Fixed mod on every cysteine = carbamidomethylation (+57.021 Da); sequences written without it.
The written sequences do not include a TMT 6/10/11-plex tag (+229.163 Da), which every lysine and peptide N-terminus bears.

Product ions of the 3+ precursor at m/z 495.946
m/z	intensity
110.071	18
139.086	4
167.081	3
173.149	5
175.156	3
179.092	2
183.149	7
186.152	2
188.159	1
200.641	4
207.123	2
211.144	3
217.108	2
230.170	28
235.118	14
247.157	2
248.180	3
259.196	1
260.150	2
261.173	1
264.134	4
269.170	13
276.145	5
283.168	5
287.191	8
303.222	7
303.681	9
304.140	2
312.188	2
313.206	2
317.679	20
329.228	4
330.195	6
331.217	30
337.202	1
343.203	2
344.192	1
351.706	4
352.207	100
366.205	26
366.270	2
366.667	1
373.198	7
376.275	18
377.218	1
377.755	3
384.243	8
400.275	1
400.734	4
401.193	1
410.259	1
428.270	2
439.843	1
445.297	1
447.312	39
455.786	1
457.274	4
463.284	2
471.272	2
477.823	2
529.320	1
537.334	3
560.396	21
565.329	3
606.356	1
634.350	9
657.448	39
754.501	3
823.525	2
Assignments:
376.275 → y1
447.312 → y2
560.396 → y3
657.448 → y4
329.228 → y4 2+
754.501 → y5
377.755 → y5 2+
331.217 → b1
428.270 → b2
565.329 → b3
283.168 → b3 2+
366.667 → b4 2+
823.525 → y6-H3PO4
529.320 → y8-H3PO4 2+
410.259 → b2-H2O
634.350 → b4-H3PO4
317.679 → b4-H3PO4 2+
366.205 → b5-H3PO4 2+
471.272 → b7-H3PO4 2+
303.222 → a1
400.275 → a2
537.334 → a3
463.284 → p-H3PO4 3+
183.149 → int PL-CO
207.123 → int PH-CO
211.144 → int PL
235.118 → int PH
110.071 → H immonium
230.170 → cleaved tag
Proposed sequence: TPHS(ph)PPLAK
Est. probability: 99%
Could also be: none close
Elemental formula: C59[13C]8H111N14[15N]2O19P
Calculated monoisotopic mass: 1484.8158 Da
Bond coverage: 8 of 8
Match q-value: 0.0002
Protein match: Tensin-4 (TNS4, Q8IZW8)
Neutral mass: 1484.816 Da
Residues whose order the peaks leave open: none

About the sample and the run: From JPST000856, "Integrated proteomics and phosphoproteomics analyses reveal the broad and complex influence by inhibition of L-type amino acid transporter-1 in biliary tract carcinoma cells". In terms of species, the sample is from Homo sapiens. Recorded for this sample: strain: HuCCT1; material: biliary tract cancer cells; extract: IMAC phosphopeptide enrichment. The protein sample was treated with trypsin for digestion. Instrument used: Q Exactive.